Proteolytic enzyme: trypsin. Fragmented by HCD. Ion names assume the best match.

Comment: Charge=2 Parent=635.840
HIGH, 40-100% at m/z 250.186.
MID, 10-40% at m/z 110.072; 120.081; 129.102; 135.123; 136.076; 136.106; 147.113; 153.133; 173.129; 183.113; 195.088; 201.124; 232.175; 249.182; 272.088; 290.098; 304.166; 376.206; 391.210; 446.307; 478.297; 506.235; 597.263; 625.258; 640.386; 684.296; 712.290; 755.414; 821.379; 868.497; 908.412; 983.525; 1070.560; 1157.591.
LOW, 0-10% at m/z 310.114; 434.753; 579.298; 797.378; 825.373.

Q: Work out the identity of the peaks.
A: y1 +K(+6) at 153.133, y2 +P at 250.186, y4 +PV at 446.307, y6 +GH at 640.386, y7 +D at 755.414, y8 +L at 868.497, y8++ at 434.753, y9 +D at 983.525, y10 +S at 1070.560, y11 +S at 1157.591, y11++ at 579.298, b2 +IS at 201.124, b8 at 825.373, y1-H2O at 135.123, y1-NH3 at 136.106, y2-H2O at 232.175, b2-H2O at 183.113, a2 at 173.129, a8 at 797.378, int(GH) at 195.088, int(SSD-H2O) at 272.088, int(SSD) at 290.098, int(DGH) at 310.114, int(GHPV) at 391.210, Imm-H at 110.072

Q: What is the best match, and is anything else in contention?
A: ISSDLDGHPVPK(+6)
How sure: confident

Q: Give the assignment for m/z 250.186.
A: m/z 250.186 represents y2, namely the last 2 residues (PK), charge 1+.

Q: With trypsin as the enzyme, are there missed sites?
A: Zero.

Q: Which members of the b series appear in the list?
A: b2 and b8.

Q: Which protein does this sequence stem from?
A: Transketolase (Tkt, P40142), residues 103 to 114.